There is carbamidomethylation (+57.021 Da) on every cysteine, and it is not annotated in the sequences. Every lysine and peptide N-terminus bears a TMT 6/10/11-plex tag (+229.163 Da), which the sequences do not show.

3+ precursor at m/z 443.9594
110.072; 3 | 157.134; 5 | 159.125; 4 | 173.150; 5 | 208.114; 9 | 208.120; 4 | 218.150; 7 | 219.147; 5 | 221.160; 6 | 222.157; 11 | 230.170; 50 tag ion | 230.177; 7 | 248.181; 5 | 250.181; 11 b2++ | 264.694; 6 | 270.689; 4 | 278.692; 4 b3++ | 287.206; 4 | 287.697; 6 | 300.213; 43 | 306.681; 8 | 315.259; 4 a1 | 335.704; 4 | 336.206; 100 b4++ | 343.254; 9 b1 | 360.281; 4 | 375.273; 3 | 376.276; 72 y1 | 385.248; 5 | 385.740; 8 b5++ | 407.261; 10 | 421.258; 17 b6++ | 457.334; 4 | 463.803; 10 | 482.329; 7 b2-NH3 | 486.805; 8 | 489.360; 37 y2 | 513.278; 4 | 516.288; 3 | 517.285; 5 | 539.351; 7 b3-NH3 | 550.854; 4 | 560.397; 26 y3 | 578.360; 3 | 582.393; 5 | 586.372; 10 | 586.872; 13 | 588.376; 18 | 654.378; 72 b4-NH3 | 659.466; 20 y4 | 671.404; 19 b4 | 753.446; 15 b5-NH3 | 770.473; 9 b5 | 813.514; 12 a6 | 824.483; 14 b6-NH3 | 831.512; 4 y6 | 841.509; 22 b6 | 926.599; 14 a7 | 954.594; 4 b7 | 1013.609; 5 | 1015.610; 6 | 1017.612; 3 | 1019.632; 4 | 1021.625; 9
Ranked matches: {"LRGDVAIK": "very high, 99%"}
Modified residues: only the fixed ones | Calculated monoisotopic mass: 1328.8546 Da | Explained intensity: 66% | Bonds covered: 7 of 7 | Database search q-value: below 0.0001 | Organism: Homo sapiens | Order taken from the database: none

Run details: The sample under study is from Homo sapiens. Sample conditions: run type: fraction series; material: cells; fraction: 6. The protease here was trypsin. The spectra come from Q Exactive HF, and fragmentation was by HCD.